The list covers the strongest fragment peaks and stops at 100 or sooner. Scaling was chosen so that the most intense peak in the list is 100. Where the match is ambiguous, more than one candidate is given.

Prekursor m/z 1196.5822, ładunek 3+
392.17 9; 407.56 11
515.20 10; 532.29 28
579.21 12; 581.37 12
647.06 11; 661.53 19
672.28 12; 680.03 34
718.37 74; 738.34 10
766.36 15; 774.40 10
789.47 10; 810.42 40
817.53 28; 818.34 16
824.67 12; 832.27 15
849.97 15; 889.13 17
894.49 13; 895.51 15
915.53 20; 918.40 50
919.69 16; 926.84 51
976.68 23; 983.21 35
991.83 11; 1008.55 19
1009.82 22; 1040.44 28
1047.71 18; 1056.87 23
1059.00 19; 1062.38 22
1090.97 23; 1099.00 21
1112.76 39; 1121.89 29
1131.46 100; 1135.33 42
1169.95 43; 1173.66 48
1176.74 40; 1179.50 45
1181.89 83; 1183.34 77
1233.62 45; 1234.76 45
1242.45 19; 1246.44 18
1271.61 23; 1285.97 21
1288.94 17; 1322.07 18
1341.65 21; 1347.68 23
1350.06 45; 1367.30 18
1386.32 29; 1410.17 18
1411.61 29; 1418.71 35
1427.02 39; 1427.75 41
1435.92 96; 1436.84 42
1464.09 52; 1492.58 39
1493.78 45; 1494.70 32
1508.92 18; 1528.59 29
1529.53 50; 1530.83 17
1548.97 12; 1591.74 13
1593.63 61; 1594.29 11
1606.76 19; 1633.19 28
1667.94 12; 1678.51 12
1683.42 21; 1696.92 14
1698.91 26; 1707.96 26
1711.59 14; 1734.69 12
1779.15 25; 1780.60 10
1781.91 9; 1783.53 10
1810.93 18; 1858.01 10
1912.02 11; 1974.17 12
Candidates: no confident match
Observed mass: 3586.725 Da

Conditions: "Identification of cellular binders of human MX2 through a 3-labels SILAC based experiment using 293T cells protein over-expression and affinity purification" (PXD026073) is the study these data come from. Organism of origin: Homo sapiens. The sample: strain: 293T; material: cell lysate; extract: streptavidin affinity purification. Digestion protease: trypsin. The experiment used LTQ Orbitrap Velos as its mass spectrometer. Fragment tolerance: 0.5 m/z.